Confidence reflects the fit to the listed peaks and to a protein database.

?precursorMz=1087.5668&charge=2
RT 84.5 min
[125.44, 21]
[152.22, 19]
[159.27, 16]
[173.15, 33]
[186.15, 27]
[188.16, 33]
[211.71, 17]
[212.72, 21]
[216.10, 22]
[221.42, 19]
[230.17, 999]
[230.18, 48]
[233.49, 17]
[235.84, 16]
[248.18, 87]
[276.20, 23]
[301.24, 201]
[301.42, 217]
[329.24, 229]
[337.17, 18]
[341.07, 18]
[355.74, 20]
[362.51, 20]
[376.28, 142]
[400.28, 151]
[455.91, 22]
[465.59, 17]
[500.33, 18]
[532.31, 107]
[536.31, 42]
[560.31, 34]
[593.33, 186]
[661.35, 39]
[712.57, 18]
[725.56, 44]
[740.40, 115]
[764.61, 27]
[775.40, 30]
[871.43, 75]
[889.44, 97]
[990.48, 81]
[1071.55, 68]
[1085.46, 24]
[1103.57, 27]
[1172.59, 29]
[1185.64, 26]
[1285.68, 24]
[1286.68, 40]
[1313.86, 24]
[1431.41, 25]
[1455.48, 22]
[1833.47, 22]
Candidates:
  (+229.16)-VAC(+57.02)TNNTLSLMFGC(+57.02)K(+229.16) [near certain, 99%]
Modified residues: a TMT 6/10/11-plex tag on the N-terminus, carbamidomethylation on C3, carbamidomethylation on C14 and a TMT 6/10/11-plex tag on K15; Error: +4.2 ppm; Share of listed intensity explained: 73%; Bonds covered: 13 of 14; Order not shown by the fragments: S9-L10
Ions assigned: 216.10 (int(TN)), 230.17 (cleaved tag), 301.24 (a1), 329.24 (b1), 376.28 (y1), 400.28 (b2), 532.31 (a3), 536.31 (y2), 560.31 (b3), 593.33 (y3), 661.35 (b4), 740.40 (y4), 775.40 (b5), 871.43 (y5), 889.44 (b6), 990.48 (b7), 1071.55 (y7), 1103.57 (b8), 1172.59 (b9-H2O), 1285.68 (y9)

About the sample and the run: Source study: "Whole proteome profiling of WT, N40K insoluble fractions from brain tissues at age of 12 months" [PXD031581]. Species: Mus musculus. Sample conditions: run type: fraction series; material: hippocampus; time: 12 months of age; extract: RIPA-insoluble fraction (8 M urea, 2% SDS); tmt mix: wild type and N40K transgenic; fraction: 36. The enzyme used for digestion was trypsin. The instrument in this experiment was Q Exactive HF; ions were fragmented by HCD.